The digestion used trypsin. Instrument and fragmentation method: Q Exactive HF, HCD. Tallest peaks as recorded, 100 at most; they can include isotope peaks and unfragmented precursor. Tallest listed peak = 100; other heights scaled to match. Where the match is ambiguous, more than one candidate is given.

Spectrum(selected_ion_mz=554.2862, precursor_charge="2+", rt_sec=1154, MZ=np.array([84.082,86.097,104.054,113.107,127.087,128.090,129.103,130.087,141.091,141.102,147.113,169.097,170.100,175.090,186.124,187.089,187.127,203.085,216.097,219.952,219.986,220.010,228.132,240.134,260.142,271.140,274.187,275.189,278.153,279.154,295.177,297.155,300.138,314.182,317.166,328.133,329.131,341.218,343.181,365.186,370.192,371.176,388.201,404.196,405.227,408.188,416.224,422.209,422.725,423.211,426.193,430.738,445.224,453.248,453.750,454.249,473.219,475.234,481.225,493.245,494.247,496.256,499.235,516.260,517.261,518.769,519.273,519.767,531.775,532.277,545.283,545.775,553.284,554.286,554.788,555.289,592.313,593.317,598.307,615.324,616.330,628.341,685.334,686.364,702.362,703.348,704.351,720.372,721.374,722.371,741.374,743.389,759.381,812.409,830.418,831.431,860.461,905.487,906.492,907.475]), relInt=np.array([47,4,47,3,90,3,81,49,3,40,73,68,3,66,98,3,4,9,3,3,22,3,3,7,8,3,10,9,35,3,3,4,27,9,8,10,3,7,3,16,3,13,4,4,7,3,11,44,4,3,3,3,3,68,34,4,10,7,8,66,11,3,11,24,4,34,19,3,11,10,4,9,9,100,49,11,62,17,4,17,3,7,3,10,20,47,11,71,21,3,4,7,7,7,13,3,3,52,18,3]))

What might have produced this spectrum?
AMK[Carbamidomethyl]QVAGSMK (prob. 90%)

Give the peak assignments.
imm. K-NH3 = 84.082, imm. M = 104.054, y1-H2O = 129.103, y1-NH3 = 130.087, y1 = 147.113, a2 = 175.090, b2 = 203.085, int AGS = 216.097, y2-H2O = 260.142, y2 = 278.153, y2 iso1 = 279.154, int K[Carbamidomethyl]Q = 314.182, int MK[Carbamidomethyl] = 317.166, y3 = 365.186, b3-H2O = 370.192, b3-NH3 = 371.176, b3 = 388.201, y4-H2O = 404.196, y4 = 422.209, y4 iso1 = 423.211, int MK[Carbamidomethyl]Q = 445.224, y8++ = 453.248, y8++ iso1 = 453.750, y8++ iso2 = 454.249, y5-H2O = 475.234, y5 = 493.245, y5 iso1 = 494.247, b4-NH3 = 499.235, b4 = 516.260, b4 iso1 = 517.261, y9++ = 518.769, y9++ iso1 = 519.273, p-H2O++ = 545.283, p-NH3++ = 545.775, p++ = 554.286, p++ iso1 = 554.788, p++ iso2 = 555.289, y6 = 592.313, y6 iso1 = 593.317, b5-NH3 = 598.307, b5 = 615.324, b5 iso1 = 616.330, b6 = 686.364, y7-H2O = 702.362, y7-NH3 = 703.348, y7-NH3 iso1 = 704.351, y7 = 720.372, y7 iso1 = 721.374, y7 iso2 = 722.371, b7 = 743.389, b8-H2O = 812.409, b8 = 830.418, y8 = 905.487, y8 iso1 = 906.492

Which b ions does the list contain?
b2, b3, b4, b5, b6, b7 and b8.

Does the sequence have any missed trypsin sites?
No.

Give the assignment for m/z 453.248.
At m/z 453.248: y8++, corresponding to the last 8 residues (KQVAGSMK), charge 2+.